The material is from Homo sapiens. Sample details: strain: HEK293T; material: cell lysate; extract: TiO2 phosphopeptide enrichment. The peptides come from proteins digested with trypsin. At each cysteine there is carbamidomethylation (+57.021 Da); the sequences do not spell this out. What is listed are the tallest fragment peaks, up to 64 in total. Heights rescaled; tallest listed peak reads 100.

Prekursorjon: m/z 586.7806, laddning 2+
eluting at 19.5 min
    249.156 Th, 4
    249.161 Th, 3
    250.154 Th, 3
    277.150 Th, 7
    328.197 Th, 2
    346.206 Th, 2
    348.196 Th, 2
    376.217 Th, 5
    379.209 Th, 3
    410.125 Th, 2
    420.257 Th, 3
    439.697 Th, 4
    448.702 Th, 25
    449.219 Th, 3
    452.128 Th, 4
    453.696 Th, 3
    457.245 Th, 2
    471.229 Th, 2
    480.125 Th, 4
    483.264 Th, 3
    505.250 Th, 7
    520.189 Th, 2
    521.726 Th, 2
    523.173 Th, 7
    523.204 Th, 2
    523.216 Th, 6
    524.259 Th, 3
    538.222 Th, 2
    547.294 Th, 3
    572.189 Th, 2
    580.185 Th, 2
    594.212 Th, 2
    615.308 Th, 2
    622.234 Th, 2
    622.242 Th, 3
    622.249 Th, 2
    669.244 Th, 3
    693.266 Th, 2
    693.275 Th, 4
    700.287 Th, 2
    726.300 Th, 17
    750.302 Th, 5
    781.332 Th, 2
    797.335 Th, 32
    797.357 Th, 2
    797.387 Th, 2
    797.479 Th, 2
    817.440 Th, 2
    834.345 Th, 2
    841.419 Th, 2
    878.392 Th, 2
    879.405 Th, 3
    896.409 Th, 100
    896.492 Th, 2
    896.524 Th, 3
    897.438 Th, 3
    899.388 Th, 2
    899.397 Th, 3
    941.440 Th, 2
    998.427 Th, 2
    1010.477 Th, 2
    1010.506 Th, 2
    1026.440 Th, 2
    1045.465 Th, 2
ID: YIVAY(+79.97)HAAGK, probability 99%
Formula: C52H78N13O16P
Explained intensity: 62%
Bonds covered: 7 of 9
Precursor neutral mass: 1171.547 Da
Residues whose order the peaks leave open: A7-G9
Explained peaks: 346.206: y(4), 483.264: y(5) +H, 726.300: y(6) +Y(+79.97), 797.335: y(7) +A, 896.409: y(8) +V, 448.702: y(8)^2+, 505.250: y(9)^2+ +I, 277.150: b(2) +YI, 376.217: b(3) +V, 1026.440: b(9), 328.197: y(4)-H2O, 249.161: a(2), 452.128: int. AY(+79.97)H